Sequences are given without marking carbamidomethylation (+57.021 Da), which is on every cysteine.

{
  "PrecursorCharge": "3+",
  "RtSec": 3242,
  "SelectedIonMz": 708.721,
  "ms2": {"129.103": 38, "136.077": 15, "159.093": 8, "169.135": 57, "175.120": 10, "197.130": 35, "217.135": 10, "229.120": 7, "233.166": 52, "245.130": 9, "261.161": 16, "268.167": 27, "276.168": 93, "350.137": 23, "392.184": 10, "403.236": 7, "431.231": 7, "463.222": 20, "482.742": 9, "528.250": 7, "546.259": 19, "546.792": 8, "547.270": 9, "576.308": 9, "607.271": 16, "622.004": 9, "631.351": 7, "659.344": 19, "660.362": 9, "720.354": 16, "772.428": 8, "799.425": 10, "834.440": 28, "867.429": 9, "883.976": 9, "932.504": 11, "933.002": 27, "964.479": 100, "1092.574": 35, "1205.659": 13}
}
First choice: LFPVAYN(deam)LIKPFLSEDTR
Estimated probability: 85%
Competing matches: something unlisted, 15%
PTMs: deamidation on N7
Theoretical neutral mass: 2123.1303 Da
Share of listed intensity explained: 84%
Protein: SEC14-like protein 2 (SEC14L2, O76054)
Protein positions: 197-214
Neutral mass: 2123.141 Da
Peak identities: y1 at 175.120; y2 at 276.168; y5 at 607.271; y6 at 720.354; y7 at 867.429; y8 at 964.479; y8^2 at 482.742; y9 at 1092.574; y9^2 at 546.792; y10 at 1205.659; y14^2 at 834.440; y15^2 at 883.976; y16^2 at 932.504; y16^3 at 622.004; b2 at 261.161; a2 at 233.166; int PV-28 at 169.135; int PV at 197.130; int FP-28 at 217.135; int N(deam)L at 229.120; int FP at 245.130; int PVA at 268.167; int AYN(deam) at 350.137; int YN(deam)L at 392.184; int PVAY at 431.231; int AYN(deam)L at 463.222; int PVAYN(deam) at 546.259; int PVAYN(deam)L at 659.344; Y immonium at 136.077

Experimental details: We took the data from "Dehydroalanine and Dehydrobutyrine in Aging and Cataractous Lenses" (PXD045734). Sample source (organism): Homo sapiens. Sample conditions: material: lens fiber cells; extract: urea-insoluble fraction. Protease for the digest: trypsin. The fragmentation method was HCD, and the measurements were made on Q Exactive.